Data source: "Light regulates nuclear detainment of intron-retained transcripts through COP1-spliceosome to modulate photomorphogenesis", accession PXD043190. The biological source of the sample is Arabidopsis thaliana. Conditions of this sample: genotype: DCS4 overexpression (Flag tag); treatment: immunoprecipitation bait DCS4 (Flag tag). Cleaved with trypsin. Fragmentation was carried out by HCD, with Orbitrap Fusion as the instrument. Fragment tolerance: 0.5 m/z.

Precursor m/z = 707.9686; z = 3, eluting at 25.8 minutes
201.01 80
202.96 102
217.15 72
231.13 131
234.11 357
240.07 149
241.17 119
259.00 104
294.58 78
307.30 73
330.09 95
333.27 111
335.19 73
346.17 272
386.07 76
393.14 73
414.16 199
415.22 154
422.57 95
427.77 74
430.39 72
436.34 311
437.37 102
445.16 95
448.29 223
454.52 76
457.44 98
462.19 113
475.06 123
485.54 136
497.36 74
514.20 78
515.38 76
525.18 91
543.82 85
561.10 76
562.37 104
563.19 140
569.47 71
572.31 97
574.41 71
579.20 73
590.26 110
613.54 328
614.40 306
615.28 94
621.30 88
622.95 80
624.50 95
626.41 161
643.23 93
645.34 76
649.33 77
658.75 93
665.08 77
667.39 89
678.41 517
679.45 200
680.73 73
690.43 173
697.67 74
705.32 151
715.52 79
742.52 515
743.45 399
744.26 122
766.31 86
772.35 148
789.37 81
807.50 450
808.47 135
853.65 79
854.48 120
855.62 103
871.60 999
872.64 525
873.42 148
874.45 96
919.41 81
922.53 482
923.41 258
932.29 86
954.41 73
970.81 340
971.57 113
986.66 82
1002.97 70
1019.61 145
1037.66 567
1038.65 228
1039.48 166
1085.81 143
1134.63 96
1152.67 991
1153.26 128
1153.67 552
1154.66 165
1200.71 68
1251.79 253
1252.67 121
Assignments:
- y2 +SK, 234.11
- y3 +V, 333.27
- y4 +D, 448.29
- y6 +DD, 678.41
- y7 +E, 807.50
- y8 +D, 922.53
- y9 +D, 1037.66
- y10 +D, 1152.67
- y11 +V, 1251.79
- y11^2+, 626.41
- y16^2+, 919.41
- b5, 485.54
- b6 +Q, 613.54
- b6^2+, 307.30
- b7 +E, 742.52
- b8 +E, 871.60
- b8^2+, 436.34
- b9 +V, 970.81
- b10 +D, 1085.81
- b11 +D, 1200.71
- b12^2+ +D, 658.75
- y4-H2O, 430.39
- b8-H2O, 853.65
- y6 isotope, 679.45
- y7 isotope, 808.47
- b8 isotope, 872.64
- y8 isotope, 923.41
- y9 isotope, 1038.65
- y11 isotope, 1252.67
Assignment: VKGEAQEEVDDDEDDDVSK (99%)
Precursor error: -1.4 ppm; Intensity explained: 52%; Bond coverage: 13 of 18; Precursor neutral mass: 2120.884 Da; Residues the ladder does not order: V1-G3, E4-A5, S18-K19